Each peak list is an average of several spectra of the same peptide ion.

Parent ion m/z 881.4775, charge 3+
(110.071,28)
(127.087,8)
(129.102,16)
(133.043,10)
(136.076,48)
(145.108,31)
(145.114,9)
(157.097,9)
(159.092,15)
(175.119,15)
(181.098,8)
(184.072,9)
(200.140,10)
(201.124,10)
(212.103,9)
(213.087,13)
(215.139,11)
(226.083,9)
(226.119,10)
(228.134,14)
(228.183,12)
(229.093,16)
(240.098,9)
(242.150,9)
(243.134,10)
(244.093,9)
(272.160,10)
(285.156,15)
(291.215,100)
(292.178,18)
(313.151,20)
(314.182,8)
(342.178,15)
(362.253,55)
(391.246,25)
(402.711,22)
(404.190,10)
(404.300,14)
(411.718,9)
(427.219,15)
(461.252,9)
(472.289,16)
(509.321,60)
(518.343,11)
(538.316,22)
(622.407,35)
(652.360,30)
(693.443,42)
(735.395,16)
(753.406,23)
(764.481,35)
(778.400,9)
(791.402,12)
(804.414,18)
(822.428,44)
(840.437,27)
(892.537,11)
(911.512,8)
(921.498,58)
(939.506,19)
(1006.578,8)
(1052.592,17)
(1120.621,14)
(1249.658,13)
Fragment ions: 291.215 = y1; 362.253 = y2; 509.321 = y3; 622.407 = y4; 693.443 = y5; 764.481 = y6; 892.537 = y7; 1006.578 = y8; 1120.621 = y9; 1249.658 = y10; 292.178 = b1; 391.246 = b2; 538.316 = b3; 652.360 = b4; 753.406 = b5; 840.437 = b6; 939.506 = b7; 1052.592 = b8; 735.395 = b5-H2O; 822.428 = b6-H2O; 921.498 = b7-H2O; 911.512 = a7; 200.140 = internal NI-CO; 215.139 = internal IE-CO; 226.083 = internal EN-H2O; 228.134 = internal NI; 229.093 = internal NN; 243.134 = internal IE; 244.093 = internal EN; 285.156 = internal GNI; 342.178 = internal IGGN; 145.108 = cleaved tag
Best hit: [+144.1021]-FVFNTSVIGGNIENNQAALFAK[+144.1021]
Est. probability: 0.99
Close rivals: none
Formula: C115[13C]6H188N30[15N]2O34; Intensity explained: 66%; Bond coverage: 18 of 21

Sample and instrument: The sample originates from Plasmodium falciparum. Fragmentation technique: HCD.